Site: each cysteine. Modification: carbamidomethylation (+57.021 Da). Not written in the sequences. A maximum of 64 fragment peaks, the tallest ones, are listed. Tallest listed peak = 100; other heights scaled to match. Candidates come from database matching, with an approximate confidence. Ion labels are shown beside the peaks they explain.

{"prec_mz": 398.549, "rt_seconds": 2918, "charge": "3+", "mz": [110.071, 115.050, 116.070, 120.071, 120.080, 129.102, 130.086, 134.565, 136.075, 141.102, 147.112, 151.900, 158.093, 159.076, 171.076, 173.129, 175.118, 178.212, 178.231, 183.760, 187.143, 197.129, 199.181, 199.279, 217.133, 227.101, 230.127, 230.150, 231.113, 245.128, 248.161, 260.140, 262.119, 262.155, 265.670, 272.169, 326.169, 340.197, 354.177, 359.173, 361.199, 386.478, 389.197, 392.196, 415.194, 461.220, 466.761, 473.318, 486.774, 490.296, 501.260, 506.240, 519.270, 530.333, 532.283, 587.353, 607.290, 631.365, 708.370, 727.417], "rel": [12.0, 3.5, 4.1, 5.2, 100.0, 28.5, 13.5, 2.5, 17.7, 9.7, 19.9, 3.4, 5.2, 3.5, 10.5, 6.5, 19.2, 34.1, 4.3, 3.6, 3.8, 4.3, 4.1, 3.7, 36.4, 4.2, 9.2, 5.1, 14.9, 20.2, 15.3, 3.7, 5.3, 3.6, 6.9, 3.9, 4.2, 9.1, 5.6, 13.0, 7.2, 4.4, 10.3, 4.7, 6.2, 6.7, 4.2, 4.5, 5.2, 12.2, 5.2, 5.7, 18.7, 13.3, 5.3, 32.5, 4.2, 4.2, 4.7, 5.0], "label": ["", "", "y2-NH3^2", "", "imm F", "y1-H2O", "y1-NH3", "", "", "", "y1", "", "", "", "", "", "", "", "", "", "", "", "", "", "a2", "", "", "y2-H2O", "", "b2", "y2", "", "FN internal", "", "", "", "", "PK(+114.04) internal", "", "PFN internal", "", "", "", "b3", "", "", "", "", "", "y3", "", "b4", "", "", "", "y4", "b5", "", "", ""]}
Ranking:
#1 FPFNTPK(+114.04)TK | very high, 99%
Modified residues: a diglycine remnant of ubiquitin on K7
Formula: C56H84N14O15
Calculated monoisotopic mass: 1192.6241 Da
Explained intensity: 51%
Protein: Asparagine synthetase [glutamine-hydrolyzing] (ASNS, P08243)
Residues: 505-513
Measured neutral mass: 1192.625 Da
Residues the ladder does not order: F1-P2

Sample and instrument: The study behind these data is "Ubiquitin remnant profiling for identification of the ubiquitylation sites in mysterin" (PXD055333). The sample derives from Homo sapiens. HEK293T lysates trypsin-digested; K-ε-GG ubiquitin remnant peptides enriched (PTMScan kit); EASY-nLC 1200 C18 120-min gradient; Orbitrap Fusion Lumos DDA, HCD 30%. Sample details: strain: HEK293T; material: cells; genotype: mysterin RING finger and ATPase mutant (H4014N/K2426A/K2775A) overexpression; extract: K-ε-GG ubiquitin remnant peptide enrichment. Cleaved with trypsin. Acquired on Orbitrap Fusion Lumos with HCD.